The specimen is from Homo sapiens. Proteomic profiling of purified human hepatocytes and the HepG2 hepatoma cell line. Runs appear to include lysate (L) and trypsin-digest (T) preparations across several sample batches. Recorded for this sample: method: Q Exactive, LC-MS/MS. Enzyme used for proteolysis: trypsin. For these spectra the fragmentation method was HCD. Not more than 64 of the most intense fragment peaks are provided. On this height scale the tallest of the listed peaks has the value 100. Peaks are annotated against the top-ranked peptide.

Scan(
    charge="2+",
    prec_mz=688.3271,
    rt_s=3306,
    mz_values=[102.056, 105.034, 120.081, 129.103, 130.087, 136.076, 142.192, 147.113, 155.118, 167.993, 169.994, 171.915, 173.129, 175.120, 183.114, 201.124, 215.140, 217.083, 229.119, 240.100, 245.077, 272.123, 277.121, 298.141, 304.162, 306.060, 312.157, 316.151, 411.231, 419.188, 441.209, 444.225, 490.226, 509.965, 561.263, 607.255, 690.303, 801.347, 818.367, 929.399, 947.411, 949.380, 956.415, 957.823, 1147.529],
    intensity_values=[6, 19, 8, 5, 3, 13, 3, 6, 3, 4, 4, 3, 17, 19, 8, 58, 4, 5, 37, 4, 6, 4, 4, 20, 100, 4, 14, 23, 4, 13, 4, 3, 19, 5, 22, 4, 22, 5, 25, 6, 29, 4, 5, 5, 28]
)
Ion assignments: [(175.120, "y_1 +R"), (304.162, "y_2 +E"), (419.188, "y_3 +N[+0.9840]"), (490.226, "y_4 +A"), (561.263, "y_5 +A"), (690.303, "y_6 +E"), (818.367, "y_7 +Q"), (947.411, "y_8 +E"), (1147.529, "y_10 +SL"), (229.119, "b_2 +VE"), (316.151, "b_3 +S"), (801.347, "y_7-NH3"), (929.399, "y_8-H2O"), (298.141, "b_3-H2O"), (411.231, "b_4-H2O"), (201.124, "a_2"), (217.083, "int(ES)"), (245.077, "int(N[+0.9840]E)"), (272.123, "int(EAA)"), (102.056, "Imm-E")]
Interpretation: VESLEQEAAN[+0.9840]ER
Probability correct: 99%
PTMs: deamidation on N10
Calculated mass: 1374.6263 Da
Intensity explained: 74%
Species: Homo sapiens